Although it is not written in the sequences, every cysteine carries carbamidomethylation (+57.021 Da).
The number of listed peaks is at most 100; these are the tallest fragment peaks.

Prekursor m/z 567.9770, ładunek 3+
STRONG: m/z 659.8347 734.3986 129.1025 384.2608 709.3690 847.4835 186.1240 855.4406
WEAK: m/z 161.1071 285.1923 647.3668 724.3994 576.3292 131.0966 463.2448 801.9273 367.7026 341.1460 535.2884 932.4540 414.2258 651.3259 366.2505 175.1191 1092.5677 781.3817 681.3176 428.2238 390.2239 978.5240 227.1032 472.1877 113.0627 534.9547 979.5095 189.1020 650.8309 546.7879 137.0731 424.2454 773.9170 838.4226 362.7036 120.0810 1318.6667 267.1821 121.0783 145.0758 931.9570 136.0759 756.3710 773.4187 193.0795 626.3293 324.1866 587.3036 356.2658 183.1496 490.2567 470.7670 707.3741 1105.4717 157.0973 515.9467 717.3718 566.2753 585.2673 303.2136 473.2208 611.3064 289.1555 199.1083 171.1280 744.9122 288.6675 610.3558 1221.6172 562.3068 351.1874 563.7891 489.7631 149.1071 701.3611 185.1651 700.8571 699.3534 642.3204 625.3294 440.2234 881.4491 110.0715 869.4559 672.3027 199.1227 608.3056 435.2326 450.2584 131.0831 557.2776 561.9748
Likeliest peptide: VGKVPENMLSAICKR
Match probability: 99%
Chemical formula: C72H128N22O21S2 | Calculated monoisotopic mass: 1700.9066 Da | Explained intensity: 76% | Backbone bonds with an ion: 14 of 14 | Observed mass: 1700.909 Da
Marked peaks: 175.1191 y1, 303.2136 y2, 463.2448 y3, 576.3292 y4, 288.6675 y4++, 647.3668 y5, 324.1866 y5++, 734.3986 y6, 367.7026 y6++, 847.4835 y7, 424.2454 y7++, 978.5240 y8, 489.7631 y8++, 1092.5677 y9, 546.7879 y9++, 1221.6172 y10, 611.3064 y10++, 1318.6667 y11, 659.8347 y11++, 709.3690 y12++, 773.4187 y13++, 515.9467 y13+++, 801.9273 y14++, 534.9547 y14+++, 157.0973 b2, 285.1923 b3, 384.2608 b4, 610.3558 b6, 724.3994 b7, 362.7036 b7++, 855.4406 b8, 428.2238 b8++, 717.3718 y6-NH3, 650.8309 y11-H2O++, 651.3259 y11-NH3++, 700.8571 y12-NH3++, 267.1821 b3-H2O, 366.2505 b4-H2O, 707.3741 b7-NH3, 129.1025 a2, 356.2658 a4, 561.9748 precursor-H2O+++, 562.3068 precursor-NH3+++, 186.1240 int(GK), 199.1083 int(PE-CO), 227.1032 int(PE), 341.1460 int(PEN), 472.1877 int(PENM), 585.2673 int(PENML), 672.3027 int(PENMLS), 535.2884 y14+++ isotope, 701.3611 y12-NH3++ isotope, 773.9170 y13++ isotope

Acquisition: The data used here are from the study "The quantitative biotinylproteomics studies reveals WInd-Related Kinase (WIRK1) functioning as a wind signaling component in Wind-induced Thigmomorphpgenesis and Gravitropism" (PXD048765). Source species: Arabidopsis thaliana. Note that the instrument was Orbitrap Fusion Lumos.